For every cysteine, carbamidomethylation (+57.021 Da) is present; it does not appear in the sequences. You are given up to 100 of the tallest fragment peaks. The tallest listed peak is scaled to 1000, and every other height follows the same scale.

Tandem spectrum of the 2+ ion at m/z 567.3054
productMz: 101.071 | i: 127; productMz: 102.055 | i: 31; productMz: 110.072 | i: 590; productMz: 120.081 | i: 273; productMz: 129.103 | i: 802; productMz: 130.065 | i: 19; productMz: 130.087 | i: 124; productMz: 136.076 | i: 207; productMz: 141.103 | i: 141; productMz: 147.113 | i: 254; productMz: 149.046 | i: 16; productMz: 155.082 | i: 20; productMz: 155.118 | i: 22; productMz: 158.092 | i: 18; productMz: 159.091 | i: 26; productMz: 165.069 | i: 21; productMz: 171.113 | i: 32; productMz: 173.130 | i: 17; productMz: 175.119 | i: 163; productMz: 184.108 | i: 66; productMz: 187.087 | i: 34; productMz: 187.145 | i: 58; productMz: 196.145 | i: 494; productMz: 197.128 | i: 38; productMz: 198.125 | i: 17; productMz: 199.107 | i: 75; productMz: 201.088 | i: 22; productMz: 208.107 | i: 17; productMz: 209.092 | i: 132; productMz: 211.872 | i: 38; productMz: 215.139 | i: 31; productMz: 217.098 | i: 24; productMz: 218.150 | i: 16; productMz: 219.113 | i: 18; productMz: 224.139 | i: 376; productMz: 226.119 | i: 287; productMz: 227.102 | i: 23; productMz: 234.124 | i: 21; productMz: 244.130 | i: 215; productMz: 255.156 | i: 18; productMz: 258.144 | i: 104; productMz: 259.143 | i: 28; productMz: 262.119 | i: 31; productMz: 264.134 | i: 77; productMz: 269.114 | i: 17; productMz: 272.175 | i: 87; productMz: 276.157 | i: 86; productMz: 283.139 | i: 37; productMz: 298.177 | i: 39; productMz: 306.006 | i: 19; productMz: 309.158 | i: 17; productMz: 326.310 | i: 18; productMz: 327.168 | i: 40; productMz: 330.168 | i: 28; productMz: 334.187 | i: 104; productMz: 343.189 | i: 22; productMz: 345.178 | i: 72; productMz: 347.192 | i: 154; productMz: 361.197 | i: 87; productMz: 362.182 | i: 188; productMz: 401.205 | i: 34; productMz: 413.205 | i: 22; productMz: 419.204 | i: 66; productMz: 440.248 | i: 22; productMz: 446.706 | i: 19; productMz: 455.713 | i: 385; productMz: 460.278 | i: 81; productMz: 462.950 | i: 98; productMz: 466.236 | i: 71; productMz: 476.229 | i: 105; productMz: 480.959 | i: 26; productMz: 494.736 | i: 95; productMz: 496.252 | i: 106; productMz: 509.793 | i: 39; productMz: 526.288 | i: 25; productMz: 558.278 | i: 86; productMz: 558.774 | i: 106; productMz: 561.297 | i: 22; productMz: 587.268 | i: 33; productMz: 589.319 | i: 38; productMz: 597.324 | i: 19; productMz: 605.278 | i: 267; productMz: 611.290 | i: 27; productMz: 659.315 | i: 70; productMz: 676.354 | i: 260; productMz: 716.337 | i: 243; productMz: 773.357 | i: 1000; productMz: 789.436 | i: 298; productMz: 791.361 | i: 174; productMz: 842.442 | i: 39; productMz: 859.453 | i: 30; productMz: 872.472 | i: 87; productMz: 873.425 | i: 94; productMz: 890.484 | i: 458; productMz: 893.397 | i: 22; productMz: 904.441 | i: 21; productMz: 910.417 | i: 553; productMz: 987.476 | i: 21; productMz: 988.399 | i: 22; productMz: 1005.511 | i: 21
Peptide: DKTLSEIAEK [0.99]
Modifications: none
Molecular formula: C48H84N12O19
Explained intensity: 31%
Bond coverage: 9 of 9
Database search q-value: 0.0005
Source protein: Transcription-repair-coupling factor (mfd, Q181A0)
Neutral mass: 1132.596 Da
Residues whose order the peaks leave open: none
Fragment matches: 147.11 [y1], 276.16 [y2], 347.19 [y3], 460.28 [y4], 589.32 [y5], 676.35 [y6], 789.44 [y7], 890.48 [y8], 509.79 [y9^2+], 244.13 [b2], 345.18 [b3], 129.10 [y1-H2O], 130.09 [y1-NH3], 258.14 [y2-H2O], 330.17 [y3-NH3], 872.47 [y8-H2O], 226.12 [b2-H2O], 227.10 [b2-NH3], 327.17 [b3-H2O], 440.25 [b4-H2O], 401.21 [internal SEIA], 102.06 [imm. E]

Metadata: Sample: Clostridioides difficile 630. Spore protein pellets in 8 M urea/100 mM NH4HCO3, sonicated, reduced (TCEP), alkylated (iodoacetamide), digested with Lys-C then trypsin, C18 desalted; nLC-1000 coupled to Q Exactive HF, DDA. Conditions of this sample: strain: 630; material: spores; extract: total spore proteins, urea 8 M. Digestion of the proteins employed trypsin. How were the spectra acquired? On Q Exactive HF, using HCD.